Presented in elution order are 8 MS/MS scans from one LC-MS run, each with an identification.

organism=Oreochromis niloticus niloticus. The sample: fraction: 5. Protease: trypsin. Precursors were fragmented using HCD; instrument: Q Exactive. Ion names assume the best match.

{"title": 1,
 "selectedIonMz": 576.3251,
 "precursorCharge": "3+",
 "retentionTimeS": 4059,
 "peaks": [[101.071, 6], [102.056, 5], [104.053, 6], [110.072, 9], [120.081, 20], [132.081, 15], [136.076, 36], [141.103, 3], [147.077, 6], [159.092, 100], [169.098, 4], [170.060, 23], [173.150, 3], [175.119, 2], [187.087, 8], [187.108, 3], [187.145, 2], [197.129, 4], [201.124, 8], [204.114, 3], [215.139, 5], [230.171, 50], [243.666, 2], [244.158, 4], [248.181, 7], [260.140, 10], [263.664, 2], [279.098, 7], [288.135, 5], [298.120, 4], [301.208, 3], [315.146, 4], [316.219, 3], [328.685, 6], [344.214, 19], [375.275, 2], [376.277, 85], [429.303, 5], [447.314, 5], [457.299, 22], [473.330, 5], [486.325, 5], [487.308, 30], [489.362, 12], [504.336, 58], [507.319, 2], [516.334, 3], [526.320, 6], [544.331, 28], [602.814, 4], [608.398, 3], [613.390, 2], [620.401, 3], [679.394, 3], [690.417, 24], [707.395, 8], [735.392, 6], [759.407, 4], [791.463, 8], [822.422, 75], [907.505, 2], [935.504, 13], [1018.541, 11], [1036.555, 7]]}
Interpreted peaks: 159.092 imm(W), 376.277 y1, 822.422 b5, 504.336 y2, 230.171 tag ion, 136.076 imm(Y), 487.308 y2-NH3, 544.331 b3, 690.417 y3, 457.299 b2, 344.214 b1, 935.504 b6, 1018.541 b7-H2O, 260.140 int TW-CO, 707.395 b4, 791.463 y4, 201.124 int LS, 1036.555 b7, 279.098 int YD, 526.320 b3-H2O, 101.071 imm(Q), 429.303 a2, 288.135 int TW, 486.325 y2-H2O, 215.139 int LT, 244.158 y2-NH3++, 197.129 int LT-H2O, 315.146 int WQ, 316.219 a1, 516.334 a3, 907.505 a6, 187.145 int LT-CO
Putative peptide: [TMT6plex]-NLSYDLTWQK[TMT6plex] picked at isotope +1
Confidence in the match: very strong
Theoretical neutral mass: 1724.9503 Da | Order taken from the database: none

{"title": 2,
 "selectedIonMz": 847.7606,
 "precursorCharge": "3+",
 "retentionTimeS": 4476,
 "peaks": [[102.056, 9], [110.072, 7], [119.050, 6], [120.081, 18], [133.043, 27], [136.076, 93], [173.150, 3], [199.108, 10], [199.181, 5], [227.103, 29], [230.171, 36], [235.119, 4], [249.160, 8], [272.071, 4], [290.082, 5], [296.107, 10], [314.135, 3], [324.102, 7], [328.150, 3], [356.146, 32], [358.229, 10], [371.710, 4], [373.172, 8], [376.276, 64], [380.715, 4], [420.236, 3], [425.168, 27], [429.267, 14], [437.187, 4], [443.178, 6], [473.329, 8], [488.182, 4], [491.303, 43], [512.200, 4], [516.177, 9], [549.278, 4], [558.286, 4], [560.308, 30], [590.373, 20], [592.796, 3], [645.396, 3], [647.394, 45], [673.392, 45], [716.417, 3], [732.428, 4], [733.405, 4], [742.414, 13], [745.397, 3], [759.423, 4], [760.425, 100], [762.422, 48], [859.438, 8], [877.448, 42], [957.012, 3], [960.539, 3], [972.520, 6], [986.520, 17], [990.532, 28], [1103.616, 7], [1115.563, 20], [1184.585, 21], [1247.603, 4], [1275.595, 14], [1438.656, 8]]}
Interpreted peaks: 760.425 b5, 136.076 imm(Y), 376.276 y1, 762.422 y5, 673.392 b4, 647.394 y4, 491.303 y2, 877.448 y6, 230.171 tag ion, 356.146 int PEE, 560.308 b3, 227.103 int PE, 990.532 y7, 133.043 imm(C(cam)), 590.373 y3, 1115.563 b8, 986.520 b7, 1275.595 b9, 429.267 b2, 742.414 b5-H2O, 296.107 int C[Carbamidomethyl]Y-CO, 358.229 b1, 199.108 int PE-CO, 516.177 int PEEC[Carbamidomethyl], 102.056 imm(E), 859.438 y6-H2O, 1438.656 b10, 324.102 int C[Carbamidomethyl]Y, 1103.616 y8, 972.520 y7-H2O, 443.178 int SPEE, 290.082 int EC[Carbamidomethyl], 732.428 a5, 1247.603 a9, 272.071 int EC[Carbamidomethyl]-H2O, 437.187 int C[Carbamidomethyl]YI, 314.135 int SPE, 645.396 a4, 745.397 y5-NH3
Putative peptide: [TMT6plex]-QAMLSPEEC[Carbamidomethyl]YILDN[Deamidated]GVDK[TMT6plex]
Confidence in the match: very strong
Theoretical neutral mass: 2540.2544 Da | Order taken from the database: P6-E7

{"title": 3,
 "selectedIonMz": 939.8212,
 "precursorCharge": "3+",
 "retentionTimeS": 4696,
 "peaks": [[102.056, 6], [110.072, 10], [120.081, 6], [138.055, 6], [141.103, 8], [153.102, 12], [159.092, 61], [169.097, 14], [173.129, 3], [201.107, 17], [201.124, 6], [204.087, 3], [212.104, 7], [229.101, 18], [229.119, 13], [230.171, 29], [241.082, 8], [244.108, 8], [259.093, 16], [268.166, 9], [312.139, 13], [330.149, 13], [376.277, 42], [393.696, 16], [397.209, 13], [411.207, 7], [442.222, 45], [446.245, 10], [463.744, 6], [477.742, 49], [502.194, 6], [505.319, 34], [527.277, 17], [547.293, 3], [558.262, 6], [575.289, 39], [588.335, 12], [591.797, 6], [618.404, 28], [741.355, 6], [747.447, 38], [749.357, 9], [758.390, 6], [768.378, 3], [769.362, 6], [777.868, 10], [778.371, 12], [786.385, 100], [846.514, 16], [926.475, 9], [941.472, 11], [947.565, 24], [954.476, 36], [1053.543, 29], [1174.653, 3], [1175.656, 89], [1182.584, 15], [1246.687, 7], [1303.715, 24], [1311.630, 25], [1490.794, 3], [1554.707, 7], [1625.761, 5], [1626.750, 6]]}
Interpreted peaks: 786.385 b5, 1175.656 y8, 159.092 imm(W), 376.277 y1, 575.289 b3, 747.447 y4, 954.476 b7, 505.319 y2, 1053.543 b8, 230.171 tag ion, 618.404 y3, 1311.630 b10, 947.565 y6, 1303.715 y10, 229.101 int PM, 201.107 int PM-CO, 846.514 y5, 259.093 int EE, 1182.584 b9, 169.097 int PA, 229.119 int VE, 330.149 int PMT, 397.209 int PAVE, 312.139 int PMT-H2O, 588.335 y8++, 446.245 b2, 268.166 int PAV, 926.475 a7, 241.082 int EE-H2O, 141.103 int PA-CO, 1246.687 y9, 212.104 int PN, 769.362 b5-NH3, 758.390 a5, 201.124 int TV, 102.056 imm(E), 558.262 int PMTVE, 768.378 b5-H2O, 547.293 a3, 173.129 int TV-CO
Putative peptide: [TMT6plex]-SEEPNPAVEEW[Oxidation]GAPMTVELEK[TMT6plex] picked at isotope +1
Confidence in the match: strong
Theoretical neutral mass: 2815.3992 Da | Order taken from the database: S1-E2, P4-N5, P6-A7, P14-M15

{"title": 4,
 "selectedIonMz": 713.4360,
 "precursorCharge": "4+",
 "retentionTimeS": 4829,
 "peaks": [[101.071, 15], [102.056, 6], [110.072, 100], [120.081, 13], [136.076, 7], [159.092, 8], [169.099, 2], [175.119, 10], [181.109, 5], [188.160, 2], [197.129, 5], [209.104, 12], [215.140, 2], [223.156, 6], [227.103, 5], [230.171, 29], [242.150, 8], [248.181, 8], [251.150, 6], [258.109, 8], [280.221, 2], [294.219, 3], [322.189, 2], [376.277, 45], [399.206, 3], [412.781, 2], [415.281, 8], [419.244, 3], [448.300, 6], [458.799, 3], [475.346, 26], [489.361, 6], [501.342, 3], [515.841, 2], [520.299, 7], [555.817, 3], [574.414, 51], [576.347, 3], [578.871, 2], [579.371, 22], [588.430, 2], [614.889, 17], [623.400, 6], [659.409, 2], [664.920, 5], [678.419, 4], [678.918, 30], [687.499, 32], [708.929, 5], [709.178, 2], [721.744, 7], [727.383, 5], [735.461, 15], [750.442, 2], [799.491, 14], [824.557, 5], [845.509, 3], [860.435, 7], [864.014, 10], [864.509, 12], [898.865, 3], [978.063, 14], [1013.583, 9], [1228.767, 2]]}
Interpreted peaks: 110.072 imm(H), 574.414 y3, 376.277 y1, 687.499 y4, 678.918 b8++, 230.171 tag ion, 475.346 y2, 579.371 b6++, 614.889 b7++, 101.071 imm(Q), 735.461 b9++, 799.491 b10++, 978.063 b13++, 864.509 b11++ iso1, 209.104 int AH, 864.014 b11++, 1013.583 b14++, 415.281 b3++, 242.150 int LQ, 258.109 int QE, 721.744 b15+++, 251.150 int HI, 448.300 y6++, 223.156 int HI-CO, 102.056 imm(E), 824.557 y5, 708.929 parent-NH3++++, 181.109 int AH-CO, 458.799 b4++, 294.219 b1++, 709.178 parent-NH3++++ iso1, 412.781 y5++, 322.189 int AHI, 1228.767 b7
Putative peptide: [TMT6plex]-K[TMT6plex]LESLQAQLQELDAHIVVK[TMT6plex] picked at isotope +1
Confidence in the match: very strong
Theoretical neutral mass: 2848.6995 Da | Order taken from the database: L2-E3, L5-Q6, L12-D13

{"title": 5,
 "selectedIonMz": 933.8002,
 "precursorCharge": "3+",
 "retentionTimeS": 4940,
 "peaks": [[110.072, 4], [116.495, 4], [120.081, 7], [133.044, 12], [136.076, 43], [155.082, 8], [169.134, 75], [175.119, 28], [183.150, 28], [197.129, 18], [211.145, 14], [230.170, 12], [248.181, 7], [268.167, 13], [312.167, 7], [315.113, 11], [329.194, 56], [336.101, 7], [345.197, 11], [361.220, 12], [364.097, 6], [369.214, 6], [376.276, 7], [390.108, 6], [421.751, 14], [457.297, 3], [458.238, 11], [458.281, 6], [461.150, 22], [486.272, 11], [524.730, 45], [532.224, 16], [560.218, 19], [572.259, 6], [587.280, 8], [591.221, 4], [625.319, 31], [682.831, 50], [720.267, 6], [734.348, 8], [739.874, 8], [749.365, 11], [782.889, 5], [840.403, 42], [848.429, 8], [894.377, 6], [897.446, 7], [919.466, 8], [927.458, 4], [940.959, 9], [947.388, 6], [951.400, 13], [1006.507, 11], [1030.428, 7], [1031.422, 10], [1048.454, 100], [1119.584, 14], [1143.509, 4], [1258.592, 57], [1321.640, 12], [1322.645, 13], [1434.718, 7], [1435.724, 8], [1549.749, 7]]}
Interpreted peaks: 682.831 b9++, 136.076 imm(Y), 840.403 b12++, 625.319 b8++, 175.119 y1, 1119.584 y10, 421.751 b5++, 1322.645 y12 iso1, 361.220 y3, 230.170 tag ion, 1321.640 y12, 345.197 b1, 749.365 y6, 1006.507 y9, 486.272 b6++, 919.466 y8, 1435.724 y13 iso1, 848.429 y7, 1549.749 y14, 1434.718 y13, 458.281 b2, 782.889 b11++, 927.458 parent-H2O+++
Putative peptide: [TMT6plex]-DILRDEYDDLSDLSAVQMESVR picked at isotope +1
Confidence in the match: very strong
Theoretical neutral mass: 2797.3643 Da | Order taken from the database: L3-D5, Y7-D8, Q17-E19, S20-V21

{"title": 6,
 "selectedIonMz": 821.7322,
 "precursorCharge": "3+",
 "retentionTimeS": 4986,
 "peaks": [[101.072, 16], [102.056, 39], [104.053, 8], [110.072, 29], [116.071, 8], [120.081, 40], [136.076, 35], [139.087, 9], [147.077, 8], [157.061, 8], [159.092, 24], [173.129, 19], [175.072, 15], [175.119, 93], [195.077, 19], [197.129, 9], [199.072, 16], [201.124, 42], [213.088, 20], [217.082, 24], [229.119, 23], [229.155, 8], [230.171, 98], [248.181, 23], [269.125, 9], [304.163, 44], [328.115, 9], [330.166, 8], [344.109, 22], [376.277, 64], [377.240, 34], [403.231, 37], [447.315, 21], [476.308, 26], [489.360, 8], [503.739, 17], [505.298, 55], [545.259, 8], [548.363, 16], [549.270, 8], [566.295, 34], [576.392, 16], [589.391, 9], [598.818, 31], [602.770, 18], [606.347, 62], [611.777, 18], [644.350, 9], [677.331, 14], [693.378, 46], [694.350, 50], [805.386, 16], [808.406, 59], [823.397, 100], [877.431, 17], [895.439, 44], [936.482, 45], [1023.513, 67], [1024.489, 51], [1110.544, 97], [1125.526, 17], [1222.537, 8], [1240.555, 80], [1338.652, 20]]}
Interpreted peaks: 823.397 y6, 230.171 tag ion, 1110.544 y9, 175.119 y1, 1240.555 b9, 1023.513 y8, 606.347 b3, 808.406 b5, 505.298 b2, 1024.489 b7, 694.350 y5, 693.378 b4, 936.482 y7, 895.439 b6, 304.163 y2, 201.124 int LS, 120.081 imm(F), 102.056 imm(E), 403.231 y3, 136.076 imm(Y), 566.295 y4, 377.240 b1, 217.082 int SE, 229.119 int DL, 1338.652 y11, 173.129 int LS-CO, 1125.526 b8, 877.431 b6-H2O, 805.386 y6-H2O, 101.072 imm(Q), 199.072 int SE-H2O, 175.072 int SS, 677.331 y5-NH3, 1222.537 b9-H2O, 157.061 int SS-H2O, 549.270 y4-NH3, 330.166 int TDL, 147.077 int SS-CO
Putative peptide: [TMT6plex]-FQTSN[Deamidated]SETDLSSLEQYVER
Confidence in the match: very strong
Theoretical neutral mass: 2462.1652 Da | Order taken from the database: none

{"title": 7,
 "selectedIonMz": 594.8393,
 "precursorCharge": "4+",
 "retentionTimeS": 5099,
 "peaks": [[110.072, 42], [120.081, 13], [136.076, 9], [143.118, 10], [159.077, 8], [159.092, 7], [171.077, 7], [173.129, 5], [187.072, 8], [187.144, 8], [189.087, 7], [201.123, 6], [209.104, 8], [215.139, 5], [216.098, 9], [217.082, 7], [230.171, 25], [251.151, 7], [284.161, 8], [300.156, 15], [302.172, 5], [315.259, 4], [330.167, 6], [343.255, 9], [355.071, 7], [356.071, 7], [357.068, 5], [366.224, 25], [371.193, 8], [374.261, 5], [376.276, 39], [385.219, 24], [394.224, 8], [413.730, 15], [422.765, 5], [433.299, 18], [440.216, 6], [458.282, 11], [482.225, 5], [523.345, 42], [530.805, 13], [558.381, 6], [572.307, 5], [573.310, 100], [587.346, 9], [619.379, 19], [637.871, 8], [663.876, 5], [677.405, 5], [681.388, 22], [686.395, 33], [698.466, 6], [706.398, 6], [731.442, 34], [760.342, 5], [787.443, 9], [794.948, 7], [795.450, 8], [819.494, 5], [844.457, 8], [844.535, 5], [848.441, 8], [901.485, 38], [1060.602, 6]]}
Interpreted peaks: 573.310 b3, 523.345 y2, 110.072 imm(H), 376.276 y1, 901.485 b7, 731.442 y4, 686.395 b4, 366.224 y4++, 230.171 tag ion, 681.388 y10++, 120.081 imm(F), 530.805 y7++, 458.282 b2, 587.346 y8++, 216.098 int TGG, 787.443 b5, 343.255 b1, 209.104 int HA, 159.077 int TG, 187.144 int LT-CO, 284.161 int LST-H2O, 844.457 b6, 637.871 y9++, 795.450 y13++ iso1, 189.087 int ST, 251.151 int LH, 217.082 int SE, 171.077 int ST-H2O, 794.948 y13++, 201.123 int LS, 330.167 int DLT, 1060.602 y7, 422.765 y5++, 215.139 int LT, 302.172 int LST, 173.129 int LS-CO, 315.259 a1
Putative peptide: [TMT6plex]-IDDLTGGLSTLSELHAFK[TMT6plex] picked at isotope +1
Confidence in the match: very strong
Theoretical neutral mass: 2374.3150 Da | Order taken from the database: S12-E13, H15-A16

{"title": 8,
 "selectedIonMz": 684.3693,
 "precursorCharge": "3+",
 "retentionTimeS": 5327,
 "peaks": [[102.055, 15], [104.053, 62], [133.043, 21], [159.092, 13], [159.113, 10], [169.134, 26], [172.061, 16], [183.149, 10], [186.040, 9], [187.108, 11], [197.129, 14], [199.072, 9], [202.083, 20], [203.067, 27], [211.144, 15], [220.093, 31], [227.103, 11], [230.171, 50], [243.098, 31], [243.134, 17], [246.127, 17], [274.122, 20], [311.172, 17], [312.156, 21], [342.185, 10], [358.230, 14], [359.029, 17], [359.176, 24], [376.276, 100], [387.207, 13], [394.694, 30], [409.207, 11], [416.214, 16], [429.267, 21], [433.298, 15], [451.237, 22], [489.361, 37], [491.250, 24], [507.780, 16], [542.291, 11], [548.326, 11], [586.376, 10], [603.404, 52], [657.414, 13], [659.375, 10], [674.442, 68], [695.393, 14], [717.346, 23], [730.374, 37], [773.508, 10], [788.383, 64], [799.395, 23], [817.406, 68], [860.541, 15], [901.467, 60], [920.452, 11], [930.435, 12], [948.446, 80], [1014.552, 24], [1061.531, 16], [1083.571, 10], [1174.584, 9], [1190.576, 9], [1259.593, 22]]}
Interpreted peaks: 376.276 y1, 948.446 b6, 817.406 b5, 674.442 y4, 104.053 imm(M), 603.404 y3, 230.171 tag ion, 730.374 b4, 489.361 y2, 203.067 int DS, 799.395 b5-H2O, 1259.593 b9-H2O, 429.267 b2, 243.134 int LE, 1061.531 b7, 102.055 imm(E), 860.541 y6, 358.230 b1, 657.414 y4-NH3, 159.092 imm(W), 930.435 b6-H2O, 920.452 a6, 187.108 int SV, 586.376 y3-NH3, 159.113 int SV-CO, 773.508 y5, 1190.576 b8
Putative peptide: [TMT6plex]-QAWDSMLESVANLK[TMT6plex] picked at isotope +1
Confidence in the match: strong
Theoretical neutral mass: 2049.0971 Da | Order taken from the database: W3-D4